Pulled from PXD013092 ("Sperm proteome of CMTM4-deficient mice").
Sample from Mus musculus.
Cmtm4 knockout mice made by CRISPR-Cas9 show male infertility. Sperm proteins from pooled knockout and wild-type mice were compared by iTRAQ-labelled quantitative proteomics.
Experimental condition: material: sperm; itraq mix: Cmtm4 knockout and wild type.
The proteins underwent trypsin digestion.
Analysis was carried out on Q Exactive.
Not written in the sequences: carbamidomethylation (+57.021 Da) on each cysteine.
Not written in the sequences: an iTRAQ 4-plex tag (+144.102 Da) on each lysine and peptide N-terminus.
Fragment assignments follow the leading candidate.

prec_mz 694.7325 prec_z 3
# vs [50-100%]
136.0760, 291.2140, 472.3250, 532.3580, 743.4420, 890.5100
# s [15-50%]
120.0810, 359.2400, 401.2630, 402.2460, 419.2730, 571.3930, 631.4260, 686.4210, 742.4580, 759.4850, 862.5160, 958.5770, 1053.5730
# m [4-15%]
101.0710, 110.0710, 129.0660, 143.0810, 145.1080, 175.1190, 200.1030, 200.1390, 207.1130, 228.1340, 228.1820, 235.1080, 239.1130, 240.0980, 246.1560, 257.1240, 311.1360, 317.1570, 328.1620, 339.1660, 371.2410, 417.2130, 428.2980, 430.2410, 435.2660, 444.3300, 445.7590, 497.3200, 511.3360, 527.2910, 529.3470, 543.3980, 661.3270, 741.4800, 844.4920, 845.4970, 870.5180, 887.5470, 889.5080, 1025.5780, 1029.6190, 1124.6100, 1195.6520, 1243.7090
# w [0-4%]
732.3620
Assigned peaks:
- imm(Q), 101.0710
- imm(F), 120.0810
- imm(Y), 136.0760
- internal AA, 143.0810
- tag ion, 145.1080
- internal AQ, 200.1030
- internal QV-CO, 200.1390
- internal YA-CO, 207.1130
- internal QV, 228.1340
- internal YA, 235.1080
- b1, 246.1560
- internal QQ, 257.1240
- y1, 291.2140
- internal AQQ, 328.1620
- b2, 359.2400
- y2-H2O, 401.2630
- y2-NH3, 402.2460
- y2, 419.2730
- a3, 444.3300
- b3, 472.3250
- y3, 532.3580
- a4, 543.3980
- b4, 571.3930
- y4, 631.4260
- b5, 686.4210
- y5-NH3, 742.4580
- b6, 743.4420
- y5, 759.4850
- a7, 862.5160
- y6-NH3, 870.5180
- y6, 887.5470
- b7, 890.5100
- y7, 958.5770
- a8, 1025.5780
- y8, 1029.6190
- b8, 1053.5730
- b9, 1124.6100
- b10, 1195.6520
Leading candidate: TLLVDGFYAAQQVLQK 99%
Chemical formula: C91[13C]6H156N22[15N]2O26; Calculated monoisotopic mass: 2081.1765 Da; Mass error: -0.4 ppm; Matched intensity: 85%; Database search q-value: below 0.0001; From protein: Trimethyllysine dioxygenase, mitochondrial (Tmlhe, Q91ZE0); Neutral mass: 2081.176 Da; Residues the ladder does not order: none